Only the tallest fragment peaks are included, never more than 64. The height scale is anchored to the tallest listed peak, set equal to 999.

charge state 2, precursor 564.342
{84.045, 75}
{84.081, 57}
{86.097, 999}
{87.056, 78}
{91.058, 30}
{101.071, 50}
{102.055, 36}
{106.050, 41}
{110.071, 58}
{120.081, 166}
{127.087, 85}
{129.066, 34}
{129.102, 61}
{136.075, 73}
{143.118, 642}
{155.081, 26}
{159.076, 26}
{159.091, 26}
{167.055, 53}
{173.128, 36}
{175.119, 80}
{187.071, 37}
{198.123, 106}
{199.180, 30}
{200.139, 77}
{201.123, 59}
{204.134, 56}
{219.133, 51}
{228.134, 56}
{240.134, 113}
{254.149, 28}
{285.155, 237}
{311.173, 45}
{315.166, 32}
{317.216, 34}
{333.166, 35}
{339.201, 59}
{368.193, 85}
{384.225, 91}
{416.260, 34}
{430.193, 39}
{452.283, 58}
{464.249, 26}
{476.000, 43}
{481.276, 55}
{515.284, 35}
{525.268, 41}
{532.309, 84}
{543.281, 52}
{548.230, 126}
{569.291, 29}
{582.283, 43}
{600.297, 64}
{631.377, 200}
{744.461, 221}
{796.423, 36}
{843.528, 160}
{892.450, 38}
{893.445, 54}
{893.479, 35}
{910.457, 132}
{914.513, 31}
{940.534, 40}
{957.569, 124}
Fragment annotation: imm(K-17) = 84.081, imm(L/I) = 86.097, imm(N) = 87.056, y1-18 = 129.102, a1 = 143.118, y2 = 204.134, b2 = 285.155, internal VNT = 315.166, y3 = 317.216, b3 = 384.225, y5-17 = 515.284, y5 = 532.309, y6 = 631.377, y7 = 744.461, y8 = 843.528, y9-17 = 940.534, y9 = 957.569
Best match: [+57.0215]-LNVLVNTLGK
Reliability: probable
Modifications: carbamidomethylation on the N-terminus
Theoretical neutral mass: 1126.6710 Da
Cleavages seen: 7 of 9
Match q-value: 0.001

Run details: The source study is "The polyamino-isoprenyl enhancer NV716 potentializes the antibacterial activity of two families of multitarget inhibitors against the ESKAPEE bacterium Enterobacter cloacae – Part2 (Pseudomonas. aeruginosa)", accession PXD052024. Derived from Pseudomonas aeruginosa BWHPSA046. Lysate (1 mg/mL) incubated with CyC32yne 200 µM or DMSO overnight; click reaction with desthiobiotin-PEG3-azide; acetone precipitation; streptavidin enrichment; in-gel trypsin digestion; nanoLC-MS/MS on Q Exactive Plus (HCD). Conditions of this sample: strain: PAO1; material: total cell lysate; extract: streptavidin enrichment of desthiobiotin-clicked proteins. The protease here was trypsin. The peptides were measured on Q Exactive Plus. Fragment peaks have been charge-reduced to 1+ wherever their charge could be determined.